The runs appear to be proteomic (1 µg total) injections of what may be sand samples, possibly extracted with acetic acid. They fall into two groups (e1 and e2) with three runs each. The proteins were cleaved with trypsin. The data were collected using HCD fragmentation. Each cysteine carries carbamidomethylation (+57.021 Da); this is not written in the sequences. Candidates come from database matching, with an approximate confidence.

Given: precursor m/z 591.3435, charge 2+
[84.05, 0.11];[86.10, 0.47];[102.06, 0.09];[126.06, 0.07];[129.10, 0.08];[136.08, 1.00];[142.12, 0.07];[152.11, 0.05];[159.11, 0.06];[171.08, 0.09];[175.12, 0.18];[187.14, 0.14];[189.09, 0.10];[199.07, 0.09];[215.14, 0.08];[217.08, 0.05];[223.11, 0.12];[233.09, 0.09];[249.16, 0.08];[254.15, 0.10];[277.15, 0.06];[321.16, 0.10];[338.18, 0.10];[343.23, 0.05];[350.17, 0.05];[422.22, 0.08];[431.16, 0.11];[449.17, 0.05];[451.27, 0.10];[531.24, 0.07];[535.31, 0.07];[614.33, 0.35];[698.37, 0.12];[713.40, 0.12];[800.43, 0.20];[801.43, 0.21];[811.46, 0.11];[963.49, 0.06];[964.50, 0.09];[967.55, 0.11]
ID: LTGVIYLSSTK (confident, 99%)
Mods: none
Formula: C54H92N12O17
Calculated monoisotopic mass: 1180.6703 Da
Share of listed intensity explained: 50%
Backbone bonds with an ion: 5 of 10
Identified fragments:
  136.08 Imm-Y
  86.10 Imm-L/I
  187.14 a2
  698.37 y6
  967.55 y9
  811.46 y7
  189.09 internal-ST
  254.15 b3-18
  171.08 internal-ST-18
  129.10 y1-18
  215.14 b2
  422.22 y4
  249.16 internal-IY-28
  535.31 y5
  277.15 internal-IY
Further peaks fit a co-eluting peptide: ESYSVYIYR/2 at m/z 590.29, with y1 175.12, b2 217.08, y2 338.18, y3 451.27, y4 614.33, y5 713.40, y6 800.43, y7 963.49